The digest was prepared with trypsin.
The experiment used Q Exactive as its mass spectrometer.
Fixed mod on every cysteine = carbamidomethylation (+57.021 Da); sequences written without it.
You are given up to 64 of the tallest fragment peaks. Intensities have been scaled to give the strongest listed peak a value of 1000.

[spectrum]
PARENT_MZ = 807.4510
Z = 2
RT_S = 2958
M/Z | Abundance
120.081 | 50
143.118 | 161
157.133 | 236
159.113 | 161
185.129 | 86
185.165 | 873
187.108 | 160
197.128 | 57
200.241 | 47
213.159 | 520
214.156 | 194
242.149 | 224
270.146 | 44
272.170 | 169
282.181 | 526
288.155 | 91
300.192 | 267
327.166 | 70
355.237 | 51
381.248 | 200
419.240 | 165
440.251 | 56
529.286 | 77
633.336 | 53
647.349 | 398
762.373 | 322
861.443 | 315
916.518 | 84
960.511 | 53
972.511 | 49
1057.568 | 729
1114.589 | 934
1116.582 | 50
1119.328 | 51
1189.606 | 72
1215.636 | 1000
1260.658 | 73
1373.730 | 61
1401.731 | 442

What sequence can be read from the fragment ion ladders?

Precursor m/z = 807.4510, charge = 2+, neutral mass = 1612.887 Da.

Beginning at water plus a proton (19.018), read the y ions from the C-terminus:
y2 272.170: +253.152 = a gap that could be P + R
y3 419.240: +147.070 = F
y5 647.349: +228.109 = a gap that could be D + L/I, or E + V, or M + P
y6 762.373: +115.024 = D
y7 861.443: +99.070 = V
y8 960.511: +99.068 = V
y9 1057.568: +97.057 = P
y10 1114.589: +57.021 = G
y11 1215.636: +101.047 = T
y? 1401.731: +186.095 = a gap that could be W, or S + V
How far from the last y ion to MH+? 212.16 = a gap that could be L/I + V

b ladder (N-terminus first), start = proton (1.007):
b2 213.159: +212.152 = a gap that could be L/I + V
b3 300.192: +87.033 = S

Joining the ladders at b 300.192 and y 1215.636: 99.07 = V

Combined: {212.152}SVTGPVVD{228.109}F{253.152}. These steps give only the mass of each gap.

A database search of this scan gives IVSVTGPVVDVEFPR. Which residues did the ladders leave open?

Gap 212.152 -> IV (212.152)
Gap 228.109 -> VE (228.111)
Gap 253.152 -> PR (253.154)
The whole peptide comes to 1612.882 Da, against 1612.887 measured.

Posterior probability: 99%
What each peak is: y11 1215.636, y10 1114.589, a2 185.165, y9 1057.568, b3-18 282.181, b2 213.159, y13 1401.731, y5 647.349, y6 762.373, y7 861.443, b3 300.192, b4-18 381.248, y2 272.170, y3 419.240, VS-28 internal 159.113, VS internal 187.108, SVT internal 288.155, y9^2+ 529.286, PV internal 197.128, y8 960.511, immonium F 120.081, SVT-18 internal 270.146